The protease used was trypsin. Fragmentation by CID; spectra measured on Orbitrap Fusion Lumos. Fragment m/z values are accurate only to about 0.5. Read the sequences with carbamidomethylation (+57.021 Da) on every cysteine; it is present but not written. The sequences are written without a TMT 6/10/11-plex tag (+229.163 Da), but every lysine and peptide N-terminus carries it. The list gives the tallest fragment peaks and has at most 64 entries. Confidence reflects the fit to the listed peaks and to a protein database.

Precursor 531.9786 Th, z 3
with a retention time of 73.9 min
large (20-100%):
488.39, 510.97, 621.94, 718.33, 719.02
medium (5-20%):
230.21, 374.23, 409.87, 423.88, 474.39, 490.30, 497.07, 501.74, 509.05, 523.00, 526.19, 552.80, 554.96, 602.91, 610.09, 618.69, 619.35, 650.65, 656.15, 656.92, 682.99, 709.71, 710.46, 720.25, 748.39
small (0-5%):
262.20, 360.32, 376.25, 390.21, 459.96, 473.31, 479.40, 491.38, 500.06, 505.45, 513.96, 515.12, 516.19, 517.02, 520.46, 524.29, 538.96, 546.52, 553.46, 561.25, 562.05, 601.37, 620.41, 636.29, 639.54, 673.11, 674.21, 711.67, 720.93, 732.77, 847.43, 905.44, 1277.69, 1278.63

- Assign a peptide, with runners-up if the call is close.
  CKVEENK (99%)

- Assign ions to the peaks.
  - 374.23: b2++
- 376.25: y1+
- 390.21: b1+
- 423.88: b3++
- 473.31: y2-NH3+
- 479.40: b4-H2O++
- 488.39: b4++
- 490.30: y2+
- 491.38: y2+ iso1
- 526.19: p-H2O+++
- 552.80: b5++
- 602.91: y6++
- 610.09: b6++
- 619.35: y3+
- 620.41: y3+ iso1
- 748.39: y4+
- 847.43: y5+

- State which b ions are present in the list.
  b1, b2, b3, b4, b5 and b6.

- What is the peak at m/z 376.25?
  Ion: y1+. m/z: 376.25. Corresponds to the last residue (K), charge 1+.

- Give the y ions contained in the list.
  y1, y2, y3, y4, y5 and y6.